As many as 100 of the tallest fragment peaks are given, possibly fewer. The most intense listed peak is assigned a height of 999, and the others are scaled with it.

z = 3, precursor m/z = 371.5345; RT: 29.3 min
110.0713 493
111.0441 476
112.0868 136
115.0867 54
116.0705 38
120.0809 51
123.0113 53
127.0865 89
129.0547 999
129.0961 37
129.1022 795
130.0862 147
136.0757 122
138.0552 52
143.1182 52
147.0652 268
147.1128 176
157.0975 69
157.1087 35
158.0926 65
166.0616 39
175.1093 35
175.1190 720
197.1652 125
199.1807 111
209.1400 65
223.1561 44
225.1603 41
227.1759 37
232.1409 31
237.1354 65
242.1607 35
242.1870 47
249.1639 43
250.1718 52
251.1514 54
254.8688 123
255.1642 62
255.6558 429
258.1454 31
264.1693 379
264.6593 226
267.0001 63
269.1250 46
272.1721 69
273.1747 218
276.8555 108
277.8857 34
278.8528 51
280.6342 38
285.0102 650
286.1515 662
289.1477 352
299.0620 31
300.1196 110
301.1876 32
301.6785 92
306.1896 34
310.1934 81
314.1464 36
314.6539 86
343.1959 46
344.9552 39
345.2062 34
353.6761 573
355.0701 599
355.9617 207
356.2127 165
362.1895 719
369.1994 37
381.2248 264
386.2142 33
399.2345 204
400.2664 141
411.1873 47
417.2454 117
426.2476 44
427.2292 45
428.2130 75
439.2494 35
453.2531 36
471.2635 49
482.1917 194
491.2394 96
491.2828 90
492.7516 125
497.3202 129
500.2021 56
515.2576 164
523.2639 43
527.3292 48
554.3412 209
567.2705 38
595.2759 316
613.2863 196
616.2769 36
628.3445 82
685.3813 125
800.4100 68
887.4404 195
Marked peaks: 147.1128 y1 +K, 400.2664 y3 +PR, 497.3202 y4 +P, 249.1639 y4^2, 554.3412 y5 +G, 685.3813 y6 +M, 343.1959 y6^2, 800.4100 y7 +D, 887.4404 y8 +S, 492.7516 y9^2 +P, 157.0975 b3^2 +KPS, 428.2130 b4 +D, 616.2769 b6 +MG, 129.1022 y1-18, 130.0862 y1-17, 411.1873 b4-17, 112.0868 imm R-17
Matches:
#1 KPSDMGPPRK - 90%
PTMs: none | Molecular formula: C47H81N15O14S | Theoretical neutral mass: 1111.5808 Da | Error: +0.8 ppm | Bond coverage: 8 of 9 | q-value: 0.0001 | Precursor neutral mass: 1111.582 Da

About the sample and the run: Enzymatic digestion was performed using trypsin. Fragmentation by HCD; spectra measured on Orbitrap Exploris 480.